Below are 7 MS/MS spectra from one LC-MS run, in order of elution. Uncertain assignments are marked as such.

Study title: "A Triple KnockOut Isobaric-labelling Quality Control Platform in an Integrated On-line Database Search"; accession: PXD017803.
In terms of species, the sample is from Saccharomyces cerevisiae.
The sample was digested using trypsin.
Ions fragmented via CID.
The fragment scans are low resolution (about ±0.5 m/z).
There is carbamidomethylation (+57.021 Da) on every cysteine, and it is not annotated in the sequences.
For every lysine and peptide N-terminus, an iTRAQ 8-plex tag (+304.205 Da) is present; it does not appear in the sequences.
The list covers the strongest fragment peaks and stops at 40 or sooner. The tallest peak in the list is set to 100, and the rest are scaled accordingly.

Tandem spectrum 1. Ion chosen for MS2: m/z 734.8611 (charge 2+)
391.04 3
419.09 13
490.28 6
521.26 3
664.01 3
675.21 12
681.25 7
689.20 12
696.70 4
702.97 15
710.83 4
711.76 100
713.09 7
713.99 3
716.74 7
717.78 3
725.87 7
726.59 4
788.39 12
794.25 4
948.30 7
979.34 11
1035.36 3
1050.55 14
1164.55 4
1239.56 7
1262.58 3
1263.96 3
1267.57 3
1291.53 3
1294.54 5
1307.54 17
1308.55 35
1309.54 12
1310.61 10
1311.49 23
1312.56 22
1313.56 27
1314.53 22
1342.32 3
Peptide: NAGQICSS[Formyl]GSR [low]; alternatively NAGQICSSGS[Formyl]R [low]; alternatively NAGQICS[Formyl]SGSR [very low]
Same sequence; the site is what is uncertain.
Peak assignments for the leading candidate:
391.04: a1
419.09: b1
521.26: y5
664.01: y6-NH3
675.21: b4
681.25: y6
725.87: p-H2O²⁺
788.39: b5
794.25: y7
948.30: b6
979.34: y9
1035.36: b7
1050.55: y10
1294.54: b10

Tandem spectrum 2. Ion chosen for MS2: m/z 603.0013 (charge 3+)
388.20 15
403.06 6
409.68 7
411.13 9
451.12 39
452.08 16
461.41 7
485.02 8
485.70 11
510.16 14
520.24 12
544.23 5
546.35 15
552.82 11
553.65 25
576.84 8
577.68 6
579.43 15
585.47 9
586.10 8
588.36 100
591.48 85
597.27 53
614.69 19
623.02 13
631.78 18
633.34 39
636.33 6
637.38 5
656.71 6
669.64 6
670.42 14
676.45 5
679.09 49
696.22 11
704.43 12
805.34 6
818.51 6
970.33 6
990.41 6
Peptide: LYASETSNGQK as its M+1 isotope [low]
Peak assignments:
451.12: y1
452.08: y1 isotope
485.70: b6²⁺
576.84: b8-H2O²⁺
579.43: y2
614.69: b9²⁺
636.33: y3

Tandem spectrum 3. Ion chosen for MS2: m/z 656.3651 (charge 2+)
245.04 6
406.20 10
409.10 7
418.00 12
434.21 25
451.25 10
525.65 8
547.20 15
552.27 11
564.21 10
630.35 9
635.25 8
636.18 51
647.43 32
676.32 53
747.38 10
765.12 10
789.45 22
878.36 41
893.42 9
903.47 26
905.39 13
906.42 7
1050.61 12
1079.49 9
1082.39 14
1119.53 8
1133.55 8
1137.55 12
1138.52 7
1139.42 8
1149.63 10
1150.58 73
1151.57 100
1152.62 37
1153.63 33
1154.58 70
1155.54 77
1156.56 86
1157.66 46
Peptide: ELELNFSR [high]
PTMs: only the fixed ones; Intensity explained: 34%; Cleavages seen: 7 of 7; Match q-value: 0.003
Peak assignments:
245.04: y2-NH3
406.20: a1
409.10: y3
434.21: b1
547.20: b2
636.18: y5
647.43: p-H2O²⁺
676.32: b3
747.38: y6-H2O
765.12: y6
789.45: b4
878.36: y7
903.47: b5
1050.61: b6
1119.53: b7-H2O
1137.55: b7
1138.52: b7 isotope

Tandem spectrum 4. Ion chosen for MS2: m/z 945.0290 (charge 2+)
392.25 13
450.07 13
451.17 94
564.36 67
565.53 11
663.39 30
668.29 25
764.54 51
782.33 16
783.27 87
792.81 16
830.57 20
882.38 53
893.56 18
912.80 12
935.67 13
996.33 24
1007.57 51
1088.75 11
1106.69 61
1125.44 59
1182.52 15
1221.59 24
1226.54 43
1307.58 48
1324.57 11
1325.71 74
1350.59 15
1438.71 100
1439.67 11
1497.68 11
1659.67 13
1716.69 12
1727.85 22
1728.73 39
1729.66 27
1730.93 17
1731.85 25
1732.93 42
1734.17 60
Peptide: SFEDVNETVIK [high]
PTMs: only the fixed ones; Intensity explained: 72%; Cleavages seen: 10 of 10; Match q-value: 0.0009
Peak assignments:
392.25: b1
451.17: y1
564.36: y2
565.53: y2 isotope
663.39: y3
668.29: b3
764.54: y4
783.27: b4
882.38: b5
893.56: y5
996.33: b6
1007.57: y6
1106.69: y7
1125.44: b7
1221.59: y8
1226.54: b8
1307.58: b9-H2O
1325.71: b9
1350.59: y9
1438.71: b10
1439.67: b10 isotope
1497.68: y10

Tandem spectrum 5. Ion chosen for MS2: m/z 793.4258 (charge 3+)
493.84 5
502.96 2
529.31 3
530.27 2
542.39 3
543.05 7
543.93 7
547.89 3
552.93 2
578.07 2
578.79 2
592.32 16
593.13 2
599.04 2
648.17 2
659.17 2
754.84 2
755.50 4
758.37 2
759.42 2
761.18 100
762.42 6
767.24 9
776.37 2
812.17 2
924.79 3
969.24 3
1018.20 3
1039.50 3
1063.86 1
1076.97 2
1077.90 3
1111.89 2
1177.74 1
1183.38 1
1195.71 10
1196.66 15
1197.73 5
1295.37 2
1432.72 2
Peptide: RGS[Phospho]VYHVPLNIVQADAVR [very low]; alternatively RGSVY[Phospho]HVPLNIVQADAVR [very low]
Same sequence; the site is what is uncertain.
Peak assignments for the leading candidate:
592.32: b7²⁺ or b8-H3PO4²⁺
758.37: y7
761.18: p-H3PO4³⁺
767.24: b4-NH3
924.79: b13²⁺
1195.71: y11

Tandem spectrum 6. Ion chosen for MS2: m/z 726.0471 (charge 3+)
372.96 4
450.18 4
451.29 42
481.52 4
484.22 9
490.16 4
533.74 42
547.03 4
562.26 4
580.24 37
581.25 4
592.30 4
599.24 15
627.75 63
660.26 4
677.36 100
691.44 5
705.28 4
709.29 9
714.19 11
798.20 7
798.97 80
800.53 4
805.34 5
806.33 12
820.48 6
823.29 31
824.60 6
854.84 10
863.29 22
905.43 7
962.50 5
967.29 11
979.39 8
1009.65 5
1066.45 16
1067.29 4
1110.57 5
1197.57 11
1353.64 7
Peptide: NCSPLISEFGEGEK as its M+1 isotope [very low]
Peak assignments:
451.29: y1
580.24: y2
581.25: y2 isotope
705.28: b10²⁺
798.97: y12²⁺
805.34: y5-H2O
806.33: y5-NH3
823.29: y5
863.29: b13²⁺

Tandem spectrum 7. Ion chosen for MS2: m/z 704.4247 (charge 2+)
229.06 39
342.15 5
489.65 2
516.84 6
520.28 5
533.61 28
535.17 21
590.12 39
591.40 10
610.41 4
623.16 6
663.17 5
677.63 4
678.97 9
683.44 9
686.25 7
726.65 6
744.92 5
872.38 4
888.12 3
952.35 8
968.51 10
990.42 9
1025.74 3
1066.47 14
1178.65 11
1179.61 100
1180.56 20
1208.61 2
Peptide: IATTDLFLPL [high]
PTMs: only the fixed ones; Intensity explained: 57%; Cleavages seen: 4 of 9; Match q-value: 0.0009; Termini: one end was not made by the enzyme
Peak assignments:
229.06: y2
342.15: y3
590.12: b3
990.42: y9
1066.47: b7
1179.61: b8
1180.56: b8 isotope